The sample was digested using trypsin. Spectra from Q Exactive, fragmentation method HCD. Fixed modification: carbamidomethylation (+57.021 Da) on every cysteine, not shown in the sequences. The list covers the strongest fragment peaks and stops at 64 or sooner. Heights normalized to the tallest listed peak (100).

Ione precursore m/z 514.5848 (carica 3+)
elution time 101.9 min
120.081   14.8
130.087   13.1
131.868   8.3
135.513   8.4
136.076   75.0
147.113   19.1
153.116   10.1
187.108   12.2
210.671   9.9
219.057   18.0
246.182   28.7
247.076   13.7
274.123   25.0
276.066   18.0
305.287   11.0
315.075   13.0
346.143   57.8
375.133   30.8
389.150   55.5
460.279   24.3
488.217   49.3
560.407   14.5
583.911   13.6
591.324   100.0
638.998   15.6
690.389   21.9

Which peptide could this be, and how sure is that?
ICDVYNSVMDVVK
Confidence: very strong, 99%
Other candidates: n/a

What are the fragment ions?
[(591.324, "y5"), (136.076, "Y immonium"), (346.143, "int(VMD)"), (389.150, "b3"), (488.217, "b4"), (375.133, "int(CDV)"), (246.182, "y2"), (274.123, "b2"), (460.279, "y4"), (690.389, "y6"), (147.113, "y1"), (276.066, "int(CD)"), (247.076, "int(MD)"), (130.087, "y1-17"), (187.108, "int(SV)")]